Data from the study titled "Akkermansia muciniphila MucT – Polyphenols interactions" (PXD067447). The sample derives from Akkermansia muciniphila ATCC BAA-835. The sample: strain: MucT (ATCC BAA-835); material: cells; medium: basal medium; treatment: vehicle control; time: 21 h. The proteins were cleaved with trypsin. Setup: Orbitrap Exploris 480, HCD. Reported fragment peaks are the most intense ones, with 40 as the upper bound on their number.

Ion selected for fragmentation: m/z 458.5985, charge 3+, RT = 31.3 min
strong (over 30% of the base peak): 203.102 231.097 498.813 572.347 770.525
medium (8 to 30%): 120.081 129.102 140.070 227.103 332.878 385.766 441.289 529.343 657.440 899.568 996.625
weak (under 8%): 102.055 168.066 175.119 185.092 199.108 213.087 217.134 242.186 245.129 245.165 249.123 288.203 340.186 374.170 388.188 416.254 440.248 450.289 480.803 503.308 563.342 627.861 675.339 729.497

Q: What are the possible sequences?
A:
1. TEFPELKIQLR [99%]

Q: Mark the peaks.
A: E immonium (102.055), F immonium (120.081), y1 (175.119), int(PE-CO) (199.108), a2 (203.102), b2-H2O (213.087), int(FP-CO) (217.134), int(PE) (227.103), b2 (231.097), int(LK) (242.186), int(FP) (245.129), y2 (288.203), y8+++ (332.878), int(PEL) (340.186), int(EFP) (374.170), y6++ (385.766), y7++ (450.289), y8++ (498.813), y4 (529.343), y9-H2O++ (563.342), y9++ (572.347), y10-H2O++ (627.861), y5 (657.440), y6 (770.525), y7 (899.568), y8 (996.625)